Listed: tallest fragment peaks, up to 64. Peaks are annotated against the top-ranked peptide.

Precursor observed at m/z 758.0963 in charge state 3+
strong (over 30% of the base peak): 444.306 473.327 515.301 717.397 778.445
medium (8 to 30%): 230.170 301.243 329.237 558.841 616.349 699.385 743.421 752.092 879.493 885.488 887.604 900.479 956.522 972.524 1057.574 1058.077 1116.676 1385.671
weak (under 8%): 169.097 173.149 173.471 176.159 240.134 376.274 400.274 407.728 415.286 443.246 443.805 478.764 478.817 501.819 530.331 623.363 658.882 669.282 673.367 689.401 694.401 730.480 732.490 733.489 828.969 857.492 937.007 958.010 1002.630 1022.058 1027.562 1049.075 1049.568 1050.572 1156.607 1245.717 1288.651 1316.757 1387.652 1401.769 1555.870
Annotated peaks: 376.274 y1, 473.327 y2, 887.604 y4, 444.306 y4 2+, 1002.630 y5, 501.819 y5 2+, 530.331 y6 2+, 1116.676 y7, 558.841 y7 2+, 1245.717 y8, 623.363 y8 2+, 1316.757 y9, 658.882 y9 2+, 694.401 y10 2+, 1555.870 y12, 778.445 y12 2+, 828.969 y13 2+, 879.493 y14 2+, 937.007 y15 2+, 972.524 y16 2+, 329.237 b1, 400.274 b2, 515.301 b3, 616.349 b4, 717.397 b5, 885.488 b7, 956.522 b8, 1027.562 b9, 1156.607 b10, 1385.671 b13, 900.479 b15 2+, 699.385 b5-H2O, 301.243 a1, 689.401 a5, 857.492 a7, 752.092 precursor-H2O 3+, 169.097 int(PA), 240.134 int(PAA), 415.286 int(GK[+229.1629]), 230.170 cleaved tag
Candidate peptides:
  [+229.1629]-VADTTPAAAEGGN[+0.9840]GK[+229.1629]PK[+229.1629]: firm, 99%
Mods: a TMT 6/10/11-plex tag on the N-terminus, deamidation on N13, a TMT 6/10/11-plex tag on K15 and a TMT 6/10/11-plex tag on K17
Calculated monoisotopic mass: 2271.2679 Da
Cleavages seen: 14 of 16
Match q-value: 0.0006
Species: Chaetomium thermophilum
Observed mass: 2271.267 Da
Order taken from the database: P6-A7, G14-K15

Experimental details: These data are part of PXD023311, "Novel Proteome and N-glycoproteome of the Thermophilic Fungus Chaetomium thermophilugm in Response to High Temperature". Taxon: Thermochaetoides thermophila. Recorded for this sample: strain: CGMCC 3.17990; material: mycelium; medium: CCM medium; time: 3 days growth; temperature: 30, 50 and 55 °C mixed in one TMT set; fraction: 12. Digestion: trypsin. The spectra come from Q Exactive Plus, and fragmentation was by HCD.